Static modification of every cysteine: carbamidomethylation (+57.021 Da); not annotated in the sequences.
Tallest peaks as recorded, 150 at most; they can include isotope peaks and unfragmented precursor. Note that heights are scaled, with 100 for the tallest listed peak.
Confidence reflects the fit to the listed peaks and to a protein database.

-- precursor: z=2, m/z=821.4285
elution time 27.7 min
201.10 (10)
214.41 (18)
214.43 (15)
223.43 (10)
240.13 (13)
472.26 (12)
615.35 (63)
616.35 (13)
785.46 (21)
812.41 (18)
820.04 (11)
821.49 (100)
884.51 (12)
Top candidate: EKQDEQVGLPGK[Lactyl]GGK
How sure: very weak, 35%
Competing matches: something else [moderate, 65%]
Measured neutral mass: 1640.842 Da
Peak assignments:
- y6, 615.35
- y8, 785.46
- y9, 884.51
- b2-H2O, 240.13
- prec-H2O++, 812.41
- y6 isotope, 616.35

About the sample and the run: The sample was obtained from Homo sapiens. Sample conditions: strain: HepG2; material: cells; health: hepatoblastoma; genotype: SIRT1 knockout; extract: lysine lactylation peptide enrichment (pan anti-Kla). The digestion used trypsin. For these measurements the instrument was Q Exactive HF and fragmentation was done by HCD.